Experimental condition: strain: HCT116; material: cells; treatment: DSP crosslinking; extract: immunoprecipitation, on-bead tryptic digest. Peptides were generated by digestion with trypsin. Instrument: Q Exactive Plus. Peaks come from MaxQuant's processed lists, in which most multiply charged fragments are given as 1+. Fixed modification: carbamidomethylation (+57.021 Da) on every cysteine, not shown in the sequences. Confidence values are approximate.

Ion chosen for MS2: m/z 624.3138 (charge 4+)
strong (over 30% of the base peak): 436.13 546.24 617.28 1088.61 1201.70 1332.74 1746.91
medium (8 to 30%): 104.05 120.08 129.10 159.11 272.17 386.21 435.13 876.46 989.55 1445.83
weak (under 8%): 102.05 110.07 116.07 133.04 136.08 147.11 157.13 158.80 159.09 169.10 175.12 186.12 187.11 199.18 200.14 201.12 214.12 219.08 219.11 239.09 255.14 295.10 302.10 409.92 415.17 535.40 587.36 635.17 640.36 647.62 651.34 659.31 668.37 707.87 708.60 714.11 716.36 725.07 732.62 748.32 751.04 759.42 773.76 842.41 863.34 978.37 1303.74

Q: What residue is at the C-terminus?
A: It is arginine (R).

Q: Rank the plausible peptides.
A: RLGIPDSHIVLMLADDMACNPR
Confidence in the match: near certain, 99%

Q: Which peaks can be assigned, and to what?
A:
* 1201.70 = b11
* 1332.74 = b12
* 617.28 = y5
* 1746.91 = b16
* 1088.61 = b10
* 546.24 = y4
* 1445.83 = b13
* 104.05 = immonium M
* 989.55 = b9
* 386.21 = y3
* 876.46 = b8
* 272.17 = y2
* 978.37 = y8
* 748.32 = y6
* 863.34 = y7
* 110.07 = immonium H
* 175.12 = y1
* 255.14 = y2-17
* 133.04 = immonium C(cam)

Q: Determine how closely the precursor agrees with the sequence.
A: The deviation from the calculated m/z of 624.3145 is -1.2 ppm.

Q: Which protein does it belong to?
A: GPI-anchor transamidase (PIGK, Q92643), residues 74 to 95.

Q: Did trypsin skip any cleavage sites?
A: n = 1; after R1.

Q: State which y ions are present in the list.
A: y1, y2, y3, y4, y5, y6, y7 and y8.